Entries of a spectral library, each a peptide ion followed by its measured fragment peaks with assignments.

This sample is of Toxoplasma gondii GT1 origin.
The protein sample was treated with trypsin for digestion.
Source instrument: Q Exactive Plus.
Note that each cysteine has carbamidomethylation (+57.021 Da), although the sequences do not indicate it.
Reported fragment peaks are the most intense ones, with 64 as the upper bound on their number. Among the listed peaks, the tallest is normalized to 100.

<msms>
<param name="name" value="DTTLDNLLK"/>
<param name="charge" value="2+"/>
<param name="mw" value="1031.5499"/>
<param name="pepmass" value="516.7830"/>
<m_z>72.081 74.061 84.045 84.081 86.097 88.039 101.071 102.055 104.053 110.072 120.081 126.055 129.066 129.102 130.086 133.043 136.075 144.065 147.112 157.133 158.092 159.077 159.091 169.133 171.077 175.119 183.149 185.128 187.143 189.086 197.128 199.071 201.123 204.134 215.138 217.081 228.135 230.075 232.111 232.140 233.129 254.113 260.196 282.109 300.118 343.161 367.693 373.280 428.248 440.208 441.256 456.241 474.265 487.321 490.262 498.768 529.295 540.273 602.350 637.332 715.429 734.379 816.482 847.463</m_z>
<abundance>34 20 25 17 100 9 8 11 3 13 17 3 3 22 15 3 15 33 28 10 3 2 3 3 3 16 3 25 19 42 8 16 3 4 8 17 3 2 4 3 3 3 16 7 17 16 13 4 4 3 8 3 7 8 2 3 3 3 33 9 25 33 29 4</abundance>
<ion>"" "imm. T" "" "imm. K-NH3" "imm. L/I" "a1" "" "" "" "" "" "" "" "y1-H2O" "y1-NH3" "" "" "" "y1" "" "" "" "" "" "" "" "" "" "int TL-CO" "a2" "int TL-H2O" "b2-H2O" "" "" "int TL" "b2" "int NL" "int DN" "" "" "" "" "y2" "" "b3-H2O" "int LDN" "" "y3" "" "" "" "int LDNL" "" "y4" "" "" "" "" "y5" "" "y6" "" "y7" ""</ion>
</msms>
Assignment confidence: confident, 99%